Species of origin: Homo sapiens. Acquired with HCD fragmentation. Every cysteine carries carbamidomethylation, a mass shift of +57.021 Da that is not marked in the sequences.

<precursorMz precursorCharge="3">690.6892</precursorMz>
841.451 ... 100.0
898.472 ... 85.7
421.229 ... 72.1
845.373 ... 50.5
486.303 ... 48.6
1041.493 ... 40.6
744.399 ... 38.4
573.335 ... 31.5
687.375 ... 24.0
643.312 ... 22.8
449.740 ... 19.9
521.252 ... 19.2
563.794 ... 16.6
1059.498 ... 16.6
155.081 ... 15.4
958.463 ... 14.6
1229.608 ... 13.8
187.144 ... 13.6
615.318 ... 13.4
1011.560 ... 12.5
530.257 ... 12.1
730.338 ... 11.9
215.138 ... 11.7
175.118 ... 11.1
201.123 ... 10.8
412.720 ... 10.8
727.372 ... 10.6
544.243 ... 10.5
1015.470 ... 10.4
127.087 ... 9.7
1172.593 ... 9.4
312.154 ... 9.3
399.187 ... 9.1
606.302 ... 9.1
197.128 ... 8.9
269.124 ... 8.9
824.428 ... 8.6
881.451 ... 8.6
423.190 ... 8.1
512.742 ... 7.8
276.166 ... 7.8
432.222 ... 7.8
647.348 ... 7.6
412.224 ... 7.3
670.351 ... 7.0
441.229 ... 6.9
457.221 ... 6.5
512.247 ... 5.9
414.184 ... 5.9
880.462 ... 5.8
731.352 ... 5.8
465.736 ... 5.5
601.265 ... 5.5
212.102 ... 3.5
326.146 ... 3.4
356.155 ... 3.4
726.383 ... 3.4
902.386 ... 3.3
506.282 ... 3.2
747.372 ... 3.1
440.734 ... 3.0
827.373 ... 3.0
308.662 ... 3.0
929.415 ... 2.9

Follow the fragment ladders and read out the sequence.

Precursor record: m/z 690.6892 | charge 3+ | neutral mass 2069.046 Da.

y-ion series, C-terminus onward, starting at 19.018 (water plus a proton):
y1 175.118: +156.100 = R
y2 276.166: +101.048 = T
y4 486.303: +210.137 = maybe L/I + P; order not shown
y5 573.335: +87.032 = S
y6 687.375: +114.040 = N
y7 744.399: +57.024 = G
y8 841.451: +97.052 = P
y9 898.472: +57.021 = G
y10 1011.560: +113.088 = L/I
Going from the last y ion to the whole peptide (MH+): 1058.49 = a stretch of undetermined residues

The b ions, taken from the N-terminus, build up from a proton (1.007):
b(n) 544.243: +543.236 = a stretch of undetermined residues
b(n) 643.312: +99.069 = V
b(n) 730.338: +87.026 = S
b(n) 845.373: +115.035 = D
b(n) 958.463: +113.090 = L/I
b(n) 1059.498: +101.035 = T
b(n) 1172.593: +113.095 = L/I
b(n) 1229.608: +57.015 = G

Together the steps give [543.236]VSDLTLGPGNS[210.137]TR, with each open stretch written as its mass. L is written for L/I.

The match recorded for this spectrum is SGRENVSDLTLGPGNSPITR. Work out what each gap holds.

Gap 543.236 -> SGREN (543.240)
Gap 210.137 -> PI (210.137)
Its calculated mass is 2069.050 Da, and the precursor gives 2069.046.

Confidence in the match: 99%
Marked peaks: internal GP-CO 127.09, internal GP 155.08, y1 175.12, internal LT-CO 187.14, internal LT-H2O 197.13, internal GPG 212.10, internal LT 215.14, internal PGN 269.12, y2 276.17, internal GPGN 326.15, internal PGNS 356.16, y8-H2O++ 412.22, y8-NH3++ 412.72, b8-H2O++ 414.18, y8++ 421.23, b8++ 423.19, y9-H2O++ 440.73, y9-NH3++ 441.23, y9++ 449.74, y4 486.30, y10++ 506.28, b10-H2O++ 521.25, b10++ 530.26, b5 544.24, y5 573.34, b12-H2O++ 606.30, a6 615.32, b6 643.31, y6-NH3 670.35, y6 687.38, y7-H2O 726.38, y7-NH3 727.37, b7 730.34, y7 744.40, y8-NH3 824.43, y8 841.45, b8 845.37, y9-H2O 880.46, y9-NH3 881.45, y9 898.47, b9 958.46, y10 1011.56, b10-H2O 1041.49, b10 1059.50, b11 1172.59, b12 1229.61